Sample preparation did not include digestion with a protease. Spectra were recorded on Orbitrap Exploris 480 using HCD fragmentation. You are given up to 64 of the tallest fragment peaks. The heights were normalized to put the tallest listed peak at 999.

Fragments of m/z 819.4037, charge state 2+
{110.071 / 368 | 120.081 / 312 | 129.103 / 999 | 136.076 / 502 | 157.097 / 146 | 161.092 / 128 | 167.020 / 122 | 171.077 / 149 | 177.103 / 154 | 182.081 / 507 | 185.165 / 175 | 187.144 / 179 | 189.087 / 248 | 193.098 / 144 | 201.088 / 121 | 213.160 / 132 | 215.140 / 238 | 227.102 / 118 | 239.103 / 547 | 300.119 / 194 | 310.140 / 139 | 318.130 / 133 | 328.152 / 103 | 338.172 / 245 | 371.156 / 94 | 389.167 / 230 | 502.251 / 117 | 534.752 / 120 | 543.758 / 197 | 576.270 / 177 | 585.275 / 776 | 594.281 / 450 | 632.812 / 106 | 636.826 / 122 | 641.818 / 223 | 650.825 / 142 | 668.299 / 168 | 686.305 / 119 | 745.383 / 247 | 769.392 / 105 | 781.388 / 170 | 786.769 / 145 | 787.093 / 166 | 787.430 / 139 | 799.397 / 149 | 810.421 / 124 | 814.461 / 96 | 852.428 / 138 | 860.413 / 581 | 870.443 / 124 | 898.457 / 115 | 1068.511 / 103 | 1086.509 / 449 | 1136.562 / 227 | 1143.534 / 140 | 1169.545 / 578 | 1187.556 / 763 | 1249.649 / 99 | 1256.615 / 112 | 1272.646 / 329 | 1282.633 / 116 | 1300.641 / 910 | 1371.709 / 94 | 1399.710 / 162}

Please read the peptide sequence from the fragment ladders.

The neutral mass of the precursor (m/z 819.4037, 2+) is 1636.793 Da.

y series from the C-terminal end, starting value H2O + H+ (19.018):
y1 182.081: +163.063 = Y
y2 239.103: +57.022 = G
y3 338.172: +99.069 = V
y? 1136.562: +798.390 = a gap (residues unknown)
y? 1249.649: +113.087 = L/I
Last y ion to whole peptide (MH+): 388.15 = a gap (residues unknown)

The b series is read from the N-terminus and starts from a proton (1.007):
b2 189.087: +188.080 = a gap that may be G + M, or S + T (this step gives no order)
b3 318.130: +129.043 = E
b4 389.167: +71.037 = A
b5 502.251: +113.084 = L/I
b7 745.383: +243.132 = a gap that may be D + K, or R + S (this step gives no order)
b8 860.413: +115.030 = D
b10 1086.509: +226.096 = a gap that may be E + P (this step gives no order)
b11 1187.556: +101.047 = T
b12 1300.641: +113.085 = L/I
b13 1399.710: +99.069 = V
Last b -> MH+ - H2O (whole peptide): 220.08 = a gap that may be G + Y (this step gives no order)

That gives <188.080>EAL<243.132>D<226.096>TLVGY; these steps do not settle the rest. Each L may be isoleucine.

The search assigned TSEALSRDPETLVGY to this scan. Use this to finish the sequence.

188.080: TS, 188.080 by calculation
243.132: SR, 243.133 by calculation
226.096: PE, 226.095 by calculation
Total: 1636.794 Da calculated, 1636.793 Da from the precursor.

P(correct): 99%
Fragment ions:
129.103,internal VG-CO
1300.641,b12
585.275,b11-H2O(2+)
1187.556,b11
860.413,b8
1169.545,b11-H2O
239.103,y2
182.081,y1
136.076,imm(Y)
594.281,b11(2+)
1086.509,b10
1272.646,a12
189.087,b2
745.383,b7
338.172,y3
215.140,internal TL
389.167,b4
1136.562,y10
641.818,b12-H2O(2+)
543.758,b10(2+)
300.119,b3-H2O
187.144,internal TL-CO
185.165,internal LV-CO
1399.710,b13
171.077,b2-H2O
157.097,internal VG
650.825,b12(2+)
310.140,internal PET-H2O
318.130,b3
213.160,internal LV
161.092,a2
201.088,internal EA
534.752,b10-H2O(2+)
227.102,internal PE
502.251,b5
1282.633,b12-H2O
328.152,internal PET
1249.649,y11
1371.709,a13
371.156,b4-H2O